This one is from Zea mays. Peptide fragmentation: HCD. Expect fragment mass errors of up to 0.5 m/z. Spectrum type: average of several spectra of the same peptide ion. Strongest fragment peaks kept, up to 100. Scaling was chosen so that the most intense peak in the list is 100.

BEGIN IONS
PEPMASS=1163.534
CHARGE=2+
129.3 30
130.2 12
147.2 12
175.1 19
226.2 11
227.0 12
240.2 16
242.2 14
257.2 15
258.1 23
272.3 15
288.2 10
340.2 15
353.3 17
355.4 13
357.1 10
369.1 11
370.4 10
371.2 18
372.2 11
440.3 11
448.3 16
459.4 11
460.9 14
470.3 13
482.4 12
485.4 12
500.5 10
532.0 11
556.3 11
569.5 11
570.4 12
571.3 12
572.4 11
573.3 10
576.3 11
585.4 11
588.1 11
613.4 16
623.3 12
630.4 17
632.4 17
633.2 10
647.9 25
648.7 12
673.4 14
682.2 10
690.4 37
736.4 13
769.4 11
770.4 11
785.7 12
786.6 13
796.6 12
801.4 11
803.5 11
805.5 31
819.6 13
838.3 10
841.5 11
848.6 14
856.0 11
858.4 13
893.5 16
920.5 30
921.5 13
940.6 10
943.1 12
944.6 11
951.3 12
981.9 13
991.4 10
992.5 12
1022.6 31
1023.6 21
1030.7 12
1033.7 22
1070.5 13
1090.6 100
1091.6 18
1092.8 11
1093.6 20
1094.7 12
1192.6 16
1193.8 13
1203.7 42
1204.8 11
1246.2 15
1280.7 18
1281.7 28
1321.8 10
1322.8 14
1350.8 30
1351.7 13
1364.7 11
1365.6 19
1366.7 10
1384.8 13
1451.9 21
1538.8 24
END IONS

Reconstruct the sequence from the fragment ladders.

Precursor m/z 1163.534 at 2+ works out to 2325.053 Da neutral mass.

Stepping through the y ions from the C-terminus, beginning from water plus a proton (19.018):
y1 175.1: +156.1 = R
y3 448.3: +273.2 = tentatively S + W, order unknown
y4 576.3: +128.0 = K/Q
y5 690.4: +114.1 = N
y6 805.5: +115.1 = D
y7 920.5: +115.0 = D
y8 1033.7: +113.2 = L/I
y9 1090.6: +56.9 = G
y10 1203.7: +113.1 = L/I
y11 1350.8: +147.1 = F
y12 1451.9: +101.1 = T
y13 1538.8: +86.9 = S
MH+ minus the last y ion: 787.3 = a gap, not read here

b series from the N-terminal end, starting value H+ (1.007):
b(n) 129.3: +128.3 = tentatively K/Q, or A + G, order unknown
b(n) 257.2: +127.9 = K/Q
b(n) 370.4: +113.2 = L/I
b(n) 485.4: +115.0 = D
b(n) 572.4: +87.0 = S

From b 572.4, y 1538.8 and the neutral mass: 215.9 = tentatively C + L/I, or D + T, or E + S, order unknown

Reading, N- to C-terminus: {128.3}(K/Q)LDS{215.9}STFLGLDDN(K/Q){273.2}R (unresolved stretches are given as masses). Any L could be I.

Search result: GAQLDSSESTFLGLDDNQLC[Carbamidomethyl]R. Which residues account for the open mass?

Gap 128.3 -> GA (128.059)
Gap 215.9 -> SE (216.075)
Gap 273.2 -> LC[Carbamidomethyl] (273.115)
Peptide mass: 2325.054 Da (calculated).

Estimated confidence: 99%
Ions assigned:
- y9, 1090.6
- y10, 1203.7
- y5, 690.4
- y6, 805.5
- y7, 920.5
- y11, 1350.8
- b2, 129.3
- y13, 1538.8
- y8, 1033.7
- y12, 1451.9
- y1, 175.1
- y9 iso1, 1091.6
- b4-NH3, 353.3
- b3-NH3, 240.2
- y3, 448.3
- b3, 257.2
- y5-NH3, 673.4
- b9-NH3, 858.4
- y11 iso1, 1351.7
- y7 iso1, 921.5
- b5, 485.4
- y10 iso1, 1204.8
- b6, 572.4
- y4, 576.3
- b4, 370.4